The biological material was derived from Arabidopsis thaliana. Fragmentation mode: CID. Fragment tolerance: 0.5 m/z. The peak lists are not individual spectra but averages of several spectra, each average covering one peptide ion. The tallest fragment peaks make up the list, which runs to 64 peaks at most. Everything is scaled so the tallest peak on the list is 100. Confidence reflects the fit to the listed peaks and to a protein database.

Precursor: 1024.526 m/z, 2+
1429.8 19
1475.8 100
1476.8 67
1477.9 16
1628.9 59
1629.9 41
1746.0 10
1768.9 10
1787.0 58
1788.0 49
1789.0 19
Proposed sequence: (+304.21)-DTVEANEELGLPVDSR
Est. probability: 0.60
Next best: none of these, probability 0.40
Assignments: 1628.9 y15 | 1475.8 b11 | 1787.0 b14 +PVD | 1768.9 b14-18 | 1476.8 b11 iso1 | 1629.9 y15 iso1 | 1788.0 b14 iso1